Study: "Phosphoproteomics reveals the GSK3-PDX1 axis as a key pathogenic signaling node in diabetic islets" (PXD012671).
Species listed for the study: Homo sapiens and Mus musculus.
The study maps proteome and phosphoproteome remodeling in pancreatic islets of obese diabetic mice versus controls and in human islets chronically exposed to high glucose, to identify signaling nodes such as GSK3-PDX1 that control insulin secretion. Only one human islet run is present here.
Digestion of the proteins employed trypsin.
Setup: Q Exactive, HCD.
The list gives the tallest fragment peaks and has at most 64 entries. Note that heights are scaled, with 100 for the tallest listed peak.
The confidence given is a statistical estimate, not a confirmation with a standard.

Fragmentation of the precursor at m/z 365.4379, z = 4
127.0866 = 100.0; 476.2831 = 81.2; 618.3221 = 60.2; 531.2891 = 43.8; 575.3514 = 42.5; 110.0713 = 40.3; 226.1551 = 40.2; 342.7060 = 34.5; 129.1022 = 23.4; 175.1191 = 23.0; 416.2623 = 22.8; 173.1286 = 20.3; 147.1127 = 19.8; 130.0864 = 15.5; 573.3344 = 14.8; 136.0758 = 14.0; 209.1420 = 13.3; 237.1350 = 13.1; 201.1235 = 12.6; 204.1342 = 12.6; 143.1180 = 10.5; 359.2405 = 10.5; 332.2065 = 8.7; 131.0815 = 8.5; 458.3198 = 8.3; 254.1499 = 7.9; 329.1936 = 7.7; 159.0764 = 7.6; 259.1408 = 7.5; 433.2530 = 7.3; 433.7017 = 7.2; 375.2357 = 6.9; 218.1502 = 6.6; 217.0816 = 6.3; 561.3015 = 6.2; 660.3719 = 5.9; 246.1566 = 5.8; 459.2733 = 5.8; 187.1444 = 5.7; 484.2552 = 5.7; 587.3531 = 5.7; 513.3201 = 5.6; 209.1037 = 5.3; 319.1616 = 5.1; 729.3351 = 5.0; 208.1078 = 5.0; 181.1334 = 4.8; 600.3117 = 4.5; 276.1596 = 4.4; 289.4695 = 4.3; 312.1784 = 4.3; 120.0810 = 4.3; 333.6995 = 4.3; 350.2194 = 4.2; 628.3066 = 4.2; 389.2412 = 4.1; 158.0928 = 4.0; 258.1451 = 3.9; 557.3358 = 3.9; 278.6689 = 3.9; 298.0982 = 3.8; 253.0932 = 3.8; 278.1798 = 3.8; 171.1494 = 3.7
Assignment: HVLTAAHC(+57.02)IHDGK
Probability correct: 99%
Could also be: -
Modified residues: carbamidomethylation on C8; Bonds covered: 7 of 12; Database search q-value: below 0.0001; Measured neutral mass: 1457.722 Da
Annotated peaks:
immonium H	110.0713
y1-H2O	129.1022
y1-NH3	130.0864
y1	147.1127
y2	204.1342
a2	209.1420
b2	237.1350
y7+++	289.4695
y3	319.1616
b3-H2O	332.2065
b3	350.2194
b4-H2O	433.2530
y7++	433.7017
b11++	628.3066
y6	729.3351